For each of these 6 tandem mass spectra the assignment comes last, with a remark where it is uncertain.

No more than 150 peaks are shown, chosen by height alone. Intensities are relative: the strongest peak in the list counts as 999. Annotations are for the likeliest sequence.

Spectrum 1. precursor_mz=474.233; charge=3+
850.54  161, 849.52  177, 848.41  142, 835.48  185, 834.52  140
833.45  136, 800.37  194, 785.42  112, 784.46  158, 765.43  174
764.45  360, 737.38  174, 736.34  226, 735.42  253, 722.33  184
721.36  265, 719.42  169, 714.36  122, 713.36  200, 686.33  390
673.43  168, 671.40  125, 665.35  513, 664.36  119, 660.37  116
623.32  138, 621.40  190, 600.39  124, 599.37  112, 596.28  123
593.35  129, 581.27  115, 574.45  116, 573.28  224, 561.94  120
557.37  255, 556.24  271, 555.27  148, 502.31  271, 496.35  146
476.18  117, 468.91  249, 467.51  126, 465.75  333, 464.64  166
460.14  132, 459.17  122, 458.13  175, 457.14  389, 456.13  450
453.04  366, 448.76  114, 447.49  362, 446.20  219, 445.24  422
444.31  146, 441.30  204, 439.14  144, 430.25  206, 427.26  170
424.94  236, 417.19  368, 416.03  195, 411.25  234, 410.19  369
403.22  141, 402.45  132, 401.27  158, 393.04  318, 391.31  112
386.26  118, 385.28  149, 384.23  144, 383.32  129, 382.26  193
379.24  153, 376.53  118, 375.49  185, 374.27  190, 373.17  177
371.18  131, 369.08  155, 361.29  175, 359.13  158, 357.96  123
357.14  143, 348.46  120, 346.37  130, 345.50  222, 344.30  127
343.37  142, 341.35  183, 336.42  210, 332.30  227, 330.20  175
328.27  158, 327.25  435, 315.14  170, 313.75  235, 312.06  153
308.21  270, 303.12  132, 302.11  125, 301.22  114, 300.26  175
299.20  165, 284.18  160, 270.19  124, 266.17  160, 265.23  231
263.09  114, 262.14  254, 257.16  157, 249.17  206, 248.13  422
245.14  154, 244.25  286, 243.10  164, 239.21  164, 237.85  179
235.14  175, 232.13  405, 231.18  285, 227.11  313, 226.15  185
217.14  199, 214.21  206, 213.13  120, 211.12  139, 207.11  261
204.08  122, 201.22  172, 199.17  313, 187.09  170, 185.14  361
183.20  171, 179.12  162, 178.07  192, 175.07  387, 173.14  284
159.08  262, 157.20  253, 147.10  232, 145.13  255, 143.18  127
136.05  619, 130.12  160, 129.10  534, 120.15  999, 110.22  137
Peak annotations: 129.10 b(2), 175.07 y(1), 327.25 y(3)-H2O, 336.42 y(6)^2, 444.31 y(4), 671.40 y(6)
What it could be:
1. AGQGDC[Carbamidomethyl]C[Carbamidomethyl]VKVAVR selected as M+1 [possible, 40%]
2. PEFMRGGGSGGGRR [unlikely, 5%]
3. another sequence or form [possible, 55%]
The fragments do not clearly separate these candidates.

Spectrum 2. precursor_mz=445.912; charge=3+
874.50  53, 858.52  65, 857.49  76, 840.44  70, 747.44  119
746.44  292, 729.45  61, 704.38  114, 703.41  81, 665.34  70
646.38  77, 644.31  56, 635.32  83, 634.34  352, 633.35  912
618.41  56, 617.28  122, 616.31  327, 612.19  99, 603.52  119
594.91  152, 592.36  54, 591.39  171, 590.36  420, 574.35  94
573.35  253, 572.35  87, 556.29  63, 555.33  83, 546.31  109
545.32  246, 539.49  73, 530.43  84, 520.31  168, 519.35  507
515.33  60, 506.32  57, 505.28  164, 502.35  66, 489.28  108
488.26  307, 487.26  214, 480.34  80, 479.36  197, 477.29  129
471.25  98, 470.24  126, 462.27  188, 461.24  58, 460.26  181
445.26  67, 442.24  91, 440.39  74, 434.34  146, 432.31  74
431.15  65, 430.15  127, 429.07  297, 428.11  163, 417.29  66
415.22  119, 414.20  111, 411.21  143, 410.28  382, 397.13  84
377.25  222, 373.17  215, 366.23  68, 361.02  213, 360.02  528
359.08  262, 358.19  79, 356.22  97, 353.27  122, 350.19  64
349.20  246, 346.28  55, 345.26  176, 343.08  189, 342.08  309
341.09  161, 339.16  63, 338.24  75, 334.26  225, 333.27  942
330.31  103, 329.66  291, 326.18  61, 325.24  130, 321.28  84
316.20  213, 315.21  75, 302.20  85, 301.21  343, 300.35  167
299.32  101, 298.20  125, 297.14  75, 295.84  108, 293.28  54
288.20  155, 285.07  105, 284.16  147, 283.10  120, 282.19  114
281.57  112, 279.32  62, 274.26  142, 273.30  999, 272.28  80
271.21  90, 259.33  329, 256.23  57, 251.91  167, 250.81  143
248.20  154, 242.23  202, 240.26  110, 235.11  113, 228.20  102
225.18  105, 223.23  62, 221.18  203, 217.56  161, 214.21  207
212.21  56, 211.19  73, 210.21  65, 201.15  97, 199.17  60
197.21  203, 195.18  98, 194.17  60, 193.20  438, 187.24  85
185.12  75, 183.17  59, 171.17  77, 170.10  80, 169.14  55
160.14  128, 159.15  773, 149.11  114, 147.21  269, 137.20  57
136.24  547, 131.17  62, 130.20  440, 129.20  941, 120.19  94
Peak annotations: 129.20 y(1)-H2O, 136.24 immonium Y, 147.21 y(1), 159.15 immonium W, 214.21 a(2), 225.18 b(2)-NH3, 242.23 b(2), 282.19 b(3)-NH3, 295.84 b(5)^2, 315.21 y(2)-H2O, 316.20 y(2)-NH3, 333.27 y(2), 462.27 b(4), 519.35 y(3), 520.31 y(3) iso1, 590.36 b(5), 591.39 b(5) iso1, 633.35 y(4), 634.34 y(4) iso1, 703.41 b(6), 746.44 y(5), 747.44 y(5) iso1, 874.50 y(6)
What it could be:
1. LKGYQINWWK [probable, 90%]
Molecular formula: C66H94N16O14
Calculated mass: 1334.7135 Da
Bond coverage: 7 of 9

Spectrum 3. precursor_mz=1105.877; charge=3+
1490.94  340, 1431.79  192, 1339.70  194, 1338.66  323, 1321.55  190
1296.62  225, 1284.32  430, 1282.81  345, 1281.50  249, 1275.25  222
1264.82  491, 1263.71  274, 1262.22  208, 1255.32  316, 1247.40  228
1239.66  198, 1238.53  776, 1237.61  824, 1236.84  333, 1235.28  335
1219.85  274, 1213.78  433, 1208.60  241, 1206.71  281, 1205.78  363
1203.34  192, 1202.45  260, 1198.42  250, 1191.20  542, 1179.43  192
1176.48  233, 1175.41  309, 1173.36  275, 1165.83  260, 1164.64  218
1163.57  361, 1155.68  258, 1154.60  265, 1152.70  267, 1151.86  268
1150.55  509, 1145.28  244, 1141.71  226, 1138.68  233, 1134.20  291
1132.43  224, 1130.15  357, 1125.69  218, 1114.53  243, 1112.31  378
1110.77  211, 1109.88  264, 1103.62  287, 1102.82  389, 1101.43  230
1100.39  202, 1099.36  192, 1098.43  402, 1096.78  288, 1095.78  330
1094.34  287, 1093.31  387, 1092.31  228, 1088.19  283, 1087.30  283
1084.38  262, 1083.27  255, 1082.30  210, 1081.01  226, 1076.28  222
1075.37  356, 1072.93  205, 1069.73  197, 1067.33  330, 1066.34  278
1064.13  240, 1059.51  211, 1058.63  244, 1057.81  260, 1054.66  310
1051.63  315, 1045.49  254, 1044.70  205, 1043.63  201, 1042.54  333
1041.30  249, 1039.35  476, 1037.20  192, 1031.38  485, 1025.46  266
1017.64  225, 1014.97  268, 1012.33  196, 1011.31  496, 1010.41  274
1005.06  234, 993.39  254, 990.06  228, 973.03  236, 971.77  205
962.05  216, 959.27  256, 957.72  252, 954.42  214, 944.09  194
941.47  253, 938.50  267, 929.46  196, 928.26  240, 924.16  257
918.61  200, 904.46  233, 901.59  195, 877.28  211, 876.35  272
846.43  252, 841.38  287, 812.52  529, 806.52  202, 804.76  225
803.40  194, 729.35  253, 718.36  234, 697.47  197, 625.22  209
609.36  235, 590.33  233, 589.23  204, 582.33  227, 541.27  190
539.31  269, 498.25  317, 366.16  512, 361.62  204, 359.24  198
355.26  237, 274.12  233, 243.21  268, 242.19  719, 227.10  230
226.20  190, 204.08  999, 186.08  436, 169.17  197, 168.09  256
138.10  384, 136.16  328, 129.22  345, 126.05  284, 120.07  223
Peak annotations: 120.07 immonium F, 242.19 b(2), 274.12 y(2), 355.26 b(3), 498.25 y(4), 589.23 b(5), 812.52 y(7), 962.05 y(18)^2, 1075.37 y(20)^2, 1237.61 y(11), 1238.53 y(11) iso1, 1281.50 b(24)^2, 1296.62 b(11), 1338.66 y(12), 1339.70 y(12) iso1
What it could be:
1. LQLSFSIFC[Carbamidomethyl]AEPATLLADTPVNDGAWHSVR [possible, 40%]
2. another sequence or form [possible, 60%]

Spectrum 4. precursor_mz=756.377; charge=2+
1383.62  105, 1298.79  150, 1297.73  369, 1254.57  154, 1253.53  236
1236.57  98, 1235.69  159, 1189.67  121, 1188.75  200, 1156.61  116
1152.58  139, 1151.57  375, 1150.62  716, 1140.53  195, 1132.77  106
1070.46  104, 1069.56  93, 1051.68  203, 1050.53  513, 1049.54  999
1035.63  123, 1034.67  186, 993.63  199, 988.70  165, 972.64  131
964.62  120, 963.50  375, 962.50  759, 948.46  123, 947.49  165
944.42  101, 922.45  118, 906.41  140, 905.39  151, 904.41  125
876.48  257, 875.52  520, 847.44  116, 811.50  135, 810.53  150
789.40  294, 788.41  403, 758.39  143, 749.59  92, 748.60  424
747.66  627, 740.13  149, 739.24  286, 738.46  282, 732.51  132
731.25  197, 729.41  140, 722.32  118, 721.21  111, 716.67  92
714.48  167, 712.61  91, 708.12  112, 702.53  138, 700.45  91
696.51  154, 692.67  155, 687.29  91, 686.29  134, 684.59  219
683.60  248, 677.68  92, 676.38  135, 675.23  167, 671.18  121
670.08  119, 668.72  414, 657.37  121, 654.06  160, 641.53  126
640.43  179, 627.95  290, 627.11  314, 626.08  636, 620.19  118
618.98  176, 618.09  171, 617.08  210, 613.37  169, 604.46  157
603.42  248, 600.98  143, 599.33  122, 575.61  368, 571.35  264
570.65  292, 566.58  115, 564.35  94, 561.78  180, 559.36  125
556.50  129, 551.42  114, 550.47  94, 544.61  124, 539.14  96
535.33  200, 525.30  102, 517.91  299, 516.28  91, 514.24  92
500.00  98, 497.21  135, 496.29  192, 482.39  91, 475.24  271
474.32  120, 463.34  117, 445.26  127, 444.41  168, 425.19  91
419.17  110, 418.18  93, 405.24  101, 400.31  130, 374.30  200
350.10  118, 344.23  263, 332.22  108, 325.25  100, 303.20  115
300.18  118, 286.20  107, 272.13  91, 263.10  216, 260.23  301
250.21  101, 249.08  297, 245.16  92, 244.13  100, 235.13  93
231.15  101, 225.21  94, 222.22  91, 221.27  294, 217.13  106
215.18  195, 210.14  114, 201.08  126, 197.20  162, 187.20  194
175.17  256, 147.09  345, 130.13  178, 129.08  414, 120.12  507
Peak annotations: 120.12 immonium F, 175.17 y(1), 187.20 a(2), 197.20 b(2)-H2O, 215.18 b(2), 286.20 y(2)-NH3, 303.20 y(2), 344.23 b(3)-H2O, 374.30 y(3), 463.34 b(4), 475.24 y(4), 550.47 b(5), 603.42 y(5), 747.66 precursor-H2O^2, 788.41 y(7), 875.52 y(8), 876.48 y(8) iso1, 962.50 y(9), 963.50 y(9) iso1, 1049.54 y(10), 1050.53 y(10) iso1, 1150.62 y(11), 1151.57 y(11) iso1, 1297.73 y(12), 1298.79 y(12) iso1
What it could be:
1. LTFTSSSGQQTAQR [confident, 99%]
Molecular formula: C62H102N20O24
Calculated mass: 1510.7376 Da
Bond coverage: 11 of 13

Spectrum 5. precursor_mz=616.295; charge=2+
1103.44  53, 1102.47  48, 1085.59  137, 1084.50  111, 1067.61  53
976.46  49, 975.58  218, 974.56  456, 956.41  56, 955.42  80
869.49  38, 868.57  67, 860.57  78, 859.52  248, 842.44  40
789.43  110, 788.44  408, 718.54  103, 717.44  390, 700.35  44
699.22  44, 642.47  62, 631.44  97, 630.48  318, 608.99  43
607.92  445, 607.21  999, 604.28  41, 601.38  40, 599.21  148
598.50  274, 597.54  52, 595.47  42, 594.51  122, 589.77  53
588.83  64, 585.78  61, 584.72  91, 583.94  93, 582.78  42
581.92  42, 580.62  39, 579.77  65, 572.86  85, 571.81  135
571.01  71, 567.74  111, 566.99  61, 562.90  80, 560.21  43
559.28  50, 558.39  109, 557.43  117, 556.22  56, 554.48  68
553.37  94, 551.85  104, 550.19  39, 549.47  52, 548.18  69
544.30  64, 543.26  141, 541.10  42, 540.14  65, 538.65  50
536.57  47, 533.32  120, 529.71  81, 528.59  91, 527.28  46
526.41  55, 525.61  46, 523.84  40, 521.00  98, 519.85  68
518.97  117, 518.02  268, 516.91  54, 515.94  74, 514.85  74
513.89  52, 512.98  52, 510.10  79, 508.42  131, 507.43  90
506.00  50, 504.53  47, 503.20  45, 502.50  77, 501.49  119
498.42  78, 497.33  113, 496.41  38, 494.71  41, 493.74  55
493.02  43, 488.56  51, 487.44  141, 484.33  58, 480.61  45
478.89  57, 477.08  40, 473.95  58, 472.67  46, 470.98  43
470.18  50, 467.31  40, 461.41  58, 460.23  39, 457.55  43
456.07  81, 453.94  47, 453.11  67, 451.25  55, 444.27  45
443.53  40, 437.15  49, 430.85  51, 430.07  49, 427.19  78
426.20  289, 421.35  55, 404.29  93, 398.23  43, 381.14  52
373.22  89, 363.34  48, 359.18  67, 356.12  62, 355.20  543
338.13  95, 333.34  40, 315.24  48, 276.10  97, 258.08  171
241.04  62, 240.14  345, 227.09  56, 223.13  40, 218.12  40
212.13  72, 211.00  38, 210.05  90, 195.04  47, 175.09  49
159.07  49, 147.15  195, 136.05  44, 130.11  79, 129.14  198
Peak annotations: 129.14 y(1)-H2O, 147.15 y(1), 240.14 b(2)-H2O, 258.08 b(2), 276.10 y(2), 355.20 b(3)-H2O, 373.22 b(3), 404.29 y(3), 426.20 b(4)-H2O, 444.27 b(4), 497.33 b(5)-H2O, 533.32 y(4), 551.85 y(10)^2, 607.21 precursor-H2O^2, 630.48 y(5), 631.44 y(5) iso1, 717.44 y(6), 718.54 y(6) iso1, 788.44 y(7), 789.43 y(7) iso1, 842.44 y(8)-NH3, 859.52 y(8), 860.57 y(8) iso1, 974.56 y(9), 975.58 y(9) iso1, 1067.61 b(10)-H2O, 1085.59 b(10) or y(10)-NH3
What it could be:
1. EQDAASPEKEK [confident, 99%]
Molecular formula: C50H82N14O22
Calculated mass: 1230.5728 Da
Bond coverage: 10 of 10

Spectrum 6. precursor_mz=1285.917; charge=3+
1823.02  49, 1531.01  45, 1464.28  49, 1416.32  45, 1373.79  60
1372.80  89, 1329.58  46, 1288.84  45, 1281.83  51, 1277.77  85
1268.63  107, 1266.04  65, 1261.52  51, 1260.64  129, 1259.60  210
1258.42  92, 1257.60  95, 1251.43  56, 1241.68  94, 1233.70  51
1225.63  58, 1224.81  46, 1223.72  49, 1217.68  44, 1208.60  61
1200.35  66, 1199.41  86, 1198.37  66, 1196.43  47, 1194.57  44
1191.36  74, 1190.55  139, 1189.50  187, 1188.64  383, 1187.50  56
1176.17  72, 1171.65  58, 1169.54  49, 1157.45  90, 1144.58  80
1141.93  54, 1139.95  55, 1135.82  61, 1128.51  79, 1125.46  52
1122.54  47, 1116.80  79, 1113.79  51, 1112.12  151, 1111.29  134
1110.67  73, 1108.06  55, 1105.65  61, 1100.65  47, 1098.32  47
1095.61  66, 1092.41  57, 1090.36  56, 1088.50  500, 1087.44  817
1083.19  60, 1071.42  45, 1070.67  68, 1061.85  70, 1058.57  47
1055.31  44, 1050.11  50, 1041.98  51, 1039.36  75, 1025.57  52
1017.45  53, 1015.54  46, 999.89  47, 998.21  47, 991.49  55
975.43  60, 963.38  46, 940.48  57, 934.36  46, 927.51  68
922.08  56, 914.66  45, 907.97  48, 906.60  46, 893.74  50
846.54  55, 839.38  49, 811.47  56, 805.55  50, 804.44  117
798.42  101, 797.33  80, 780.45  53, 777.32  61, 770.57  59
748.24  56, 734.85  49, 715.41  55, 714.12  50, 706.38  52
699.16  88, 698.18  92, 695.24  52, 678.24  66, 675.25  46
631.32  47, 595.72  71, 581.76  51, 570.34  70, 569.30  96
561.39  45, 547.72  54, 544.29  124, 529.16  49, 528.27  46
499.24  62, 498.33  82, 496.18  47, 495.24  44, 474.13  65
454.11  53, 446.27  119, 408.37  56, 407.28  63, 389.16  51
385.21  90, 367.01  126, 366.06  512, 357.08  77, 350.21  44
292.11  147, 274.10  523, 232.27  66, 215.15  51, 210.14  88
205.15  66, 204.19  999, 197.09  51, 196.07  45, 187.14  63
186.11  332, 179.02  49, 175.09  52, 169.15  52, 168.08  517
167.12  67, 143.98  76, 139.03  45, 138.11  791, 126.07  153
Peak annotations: 175.09 y(1), 232.27 y(2), 446.27 y(4), 544.29 y(5)-NH3 or y(11)^2, 561.39 y(5), 780.45 b(7), 804.44 y(8), 805.55 y(8) iso1, 940.48 b(8), 1087.44 y(11), 1088.50 y(11) iso1, 1157.45 b(22)^2, 1188.64 y(12), 1189.50 y(12) iso1, 1194.57 y(25)^2, 1225.63 b(11), 1241.68 y(13)-H2O, 1259.60 y(13), 1260.64 y(13) iso1, 1372.80 y(14), 1373.79 y(14) iso1
What it could be:
1. LEEGTYSC[Carbamidomethyl]LATNELGSAESSVDVALATPGEGGEDTLGR [likely, 80%]
2. another sequence or form [unlikely, 20%]

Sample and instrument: Source species: Homo sapiens. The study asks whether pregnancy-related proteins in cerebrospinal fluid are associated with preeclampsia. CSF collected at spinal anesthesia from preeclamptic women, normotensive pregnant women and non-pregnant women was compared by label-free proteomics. Enzymatic digestion was performed using trypsin. Spectrometer: Orbitrap Fusion Lumos. MS2 resolution: low (0.5 m/z tolerance).